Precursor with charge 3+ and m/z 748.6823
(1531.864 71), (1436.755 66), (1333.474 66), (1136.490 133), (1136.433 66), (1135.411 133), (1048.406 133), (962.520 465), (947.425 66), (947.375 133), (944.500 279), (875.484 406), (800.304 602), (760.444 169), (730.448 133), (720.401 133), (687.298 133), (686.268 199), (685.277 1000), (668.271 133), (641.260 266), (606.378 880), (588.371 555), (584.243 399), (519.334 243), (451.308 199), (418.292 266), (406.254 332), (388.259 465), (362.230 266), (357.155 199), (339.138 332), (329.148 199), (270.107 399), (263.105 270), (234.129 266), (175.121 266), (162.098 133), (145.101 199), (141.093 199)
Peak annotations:
m/z 175.12: y1
m/z 584.24: y4
m/z 685.28: y5
m/z 800.30: y6
m/z 947.38: y7
m/z 1048.41: y8
m/z 406.25: b1
m/z 519.33: b2
m/z 606.38: b3
m/z 760.44: b5
m/z 875.48: b6
m/z 962.52: b7
m/z 588.37: b3-H2O
m/z 944.50: b7-H2O
m/z 270.11: int(PGD)
Potential peptides:
1. (+304.21)-TLSPGDSFSTFDTPYC(+45.99)R	high
PTMs: an iTRAQ 8-plex tag on the N-terminus and methylthio (MMTS) blocking on C16
Chemical formula: C91[13C]7H146N23[15N]O32S2
Calculated monoisotopic mass: 2243.0182 Da
Share of listed intensity explained: 58%
Cleavages seen: 12 of 16
From protein: Omega-amidase NIT2 (NIT2, Q9NQR4)
Protein's organism: Homo sapiens
Precursor neutral mass: 2243.025 Da
Stretches of unproven order: P4-G5, F8-S9, P14-C16

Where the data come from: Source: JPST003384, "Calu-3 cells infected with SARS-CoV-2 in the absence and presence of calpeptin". Species of origin: Homo sapiens. The sample: strain: Calu-3; material: cells. Enzyme: trypsin. MS used: TripleTOF 5600.